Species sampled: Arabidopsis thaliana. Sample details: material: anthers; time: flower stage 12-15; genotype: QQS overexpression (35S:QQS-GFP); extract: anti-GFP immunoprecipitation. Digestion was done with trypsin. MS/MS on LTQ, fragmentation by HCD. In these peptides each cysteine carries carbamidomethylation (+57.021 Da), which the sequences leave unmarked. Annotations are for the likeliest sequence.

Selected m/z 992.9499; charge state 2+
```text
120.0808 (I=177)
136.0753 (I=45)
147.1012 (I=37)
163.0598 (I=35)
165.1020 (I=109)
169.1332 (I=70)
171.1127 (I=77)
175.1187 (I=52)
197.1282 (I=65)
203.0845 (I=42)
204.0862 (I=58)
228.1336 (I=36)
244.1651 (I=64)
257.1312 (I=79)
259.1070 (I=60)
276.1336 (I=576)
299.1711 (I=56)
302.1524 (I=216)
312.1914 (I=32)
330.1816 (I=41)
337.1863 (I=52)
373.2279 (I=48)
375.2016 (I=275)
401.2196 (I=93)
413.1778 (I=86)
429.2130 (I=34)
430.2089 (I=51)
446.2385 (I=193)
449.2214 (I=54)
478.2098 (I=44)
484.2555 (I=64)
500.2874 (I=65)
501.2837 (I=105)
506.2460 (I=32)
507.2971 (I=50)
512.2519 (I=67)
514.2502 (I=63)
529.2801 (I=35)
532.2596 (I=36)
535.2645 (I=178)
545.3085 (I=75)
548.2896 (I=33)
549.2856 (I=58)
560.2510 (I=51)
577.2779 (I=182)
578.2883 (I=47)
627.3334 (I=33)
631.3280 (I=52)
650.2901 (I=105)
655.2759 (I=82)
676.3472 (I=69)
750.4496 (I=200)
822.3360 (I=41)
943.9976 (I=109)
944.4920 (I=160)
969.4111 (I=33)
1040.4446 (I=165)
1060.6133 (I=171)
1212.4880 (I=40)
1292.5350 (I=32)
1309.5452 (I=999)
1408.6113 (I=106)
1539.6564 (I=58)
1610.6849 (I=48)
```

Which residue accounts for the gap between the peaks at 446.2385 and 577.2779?
The peaks are 131.0394 apart, matching methionine (M) with residue mass 131.0405.

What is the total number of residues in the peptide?
Number of residues: 18.

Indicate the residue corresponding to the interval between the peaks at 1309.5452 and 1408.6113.
The step is 99.0661; valine (V) has residue mass 99.0684 and matches it.

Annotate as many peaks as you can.
175.1187 [y1+ +R]; 535.2645 [y4+ +SCI]; 650.2901 [y5+ +D]; 822.3360 [y7+ +GD]; 969.4111 [y8+ +F]; 1040.4446 [y9+ +A]; 1212.4880 [y11+ +GD]; 1309.5452 [y12+ +P]; 655.2759 [y12++]; 1408.6113 [y13+ +V]; 1539.6564 [y14+ +M]; 1610.6849 [y15+ +A]; 276.1336 [b2+ +FQ]; 375.2016 [b3+ +V]; 446.2385 [b4+ +A]; 577.2779 [b5+ +M]; 676.3472 [b6+ +V]; 259.1070 [b2-NH3+]; 429.2130 [b4-NH3+]; 560.2510 [b5-NH3+]; 549.2856 [a5+]; 169.1332 [internal-VP-CO]; 171.1127 [internal-VA]; 197.1282 [internal-VP]; 203.0845 [internal-AM]; 228.1336 [internal-QV]; 299.1711 [internal-QVA]; 302.1524 [internal-VAM]; 401.2196 [internal-VAMV]; 430.2089 [internal-QVAM]; 120.0808 [imm(F)]

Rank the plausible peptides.
FQVAMVPGDAFGDDSCIR (0.99)

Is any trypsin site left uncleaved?
Zero missed sites.

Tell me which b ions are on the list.
b2, b3, b4, b5 and b6.

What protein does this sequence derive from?
Bifunctional aspartate aminotransferase and glutamate/aspartate-prephenate aminotransferase (PAT, Q9SIE1), residues 428 to 445 (not unique: other genes encoding it, 1).